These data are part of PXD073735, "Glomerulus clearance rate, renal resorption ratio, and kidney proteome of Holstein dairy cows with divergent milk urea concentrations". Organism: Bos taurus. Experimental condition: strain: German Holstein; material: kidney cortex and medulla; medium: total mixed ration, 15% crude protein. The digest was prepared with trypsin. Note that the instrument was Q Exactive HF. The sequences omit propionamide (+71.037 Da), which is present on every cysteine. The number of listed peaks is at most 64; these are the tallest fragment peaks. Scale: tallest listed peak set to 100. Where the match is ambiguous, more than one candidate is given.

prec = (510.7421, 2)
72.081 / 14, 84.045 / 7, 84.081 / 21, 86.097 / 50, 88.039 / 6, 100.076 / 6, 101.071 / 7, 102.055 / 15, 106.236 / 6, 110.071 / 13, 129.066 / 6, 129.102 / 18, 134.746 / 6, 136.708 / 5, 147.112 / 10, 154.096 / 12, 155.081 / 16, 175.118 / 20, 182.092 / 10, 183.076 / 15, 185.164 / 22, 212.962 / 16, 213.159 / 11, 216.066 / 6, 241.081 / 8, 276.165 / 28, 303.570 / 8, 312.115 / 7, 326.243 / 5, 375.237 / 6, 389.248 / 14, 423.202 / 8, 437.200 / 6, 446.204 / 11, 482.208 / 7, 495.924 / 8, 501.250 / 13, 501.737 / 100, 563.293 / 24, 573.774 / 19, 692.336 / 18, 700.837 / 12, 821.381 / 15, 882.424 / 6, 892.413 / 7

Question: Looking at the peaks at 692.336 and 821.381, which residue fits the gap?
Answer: A difference of 129.045 is observed; it matches glutamate (E), residue mass 129.043.

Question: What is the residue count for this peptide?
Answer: A total of 8 residues.

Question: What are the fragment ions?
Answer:
* 175.12 = y1
* 276.17 = y2
* 389.25 = y3
* 563.29 = y4
* 692.34 = y5
* 821.38 = y6
* 892.41 = y7
* 182.09 = b2-H2O
* 183.08 = b2-NH3
* 312.12 = b3-NH3
* 101.07 = a1
* 501.74 = precursor-H2O++
* 84.05 = imm E-H2O
* 86.10 = imm L/I
* 102.06 = imm E

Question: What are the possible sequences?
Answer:
1. QAEECITR, probability 0.99

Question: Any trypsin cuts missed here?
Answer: None present.

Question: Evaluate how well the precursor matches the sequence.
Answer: From the calculated m/z, 510.7426, an error of -0.9 ppm follows.

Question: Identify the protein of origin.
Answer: Glutathione S-transferase LANCL1 (LANCL1, F1MVX2), residues 129 to 136.

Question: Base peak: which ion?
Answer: The peak at m/z 501.737 belongs to precursor-H2O++, i.e. the whole peptide after loss of water.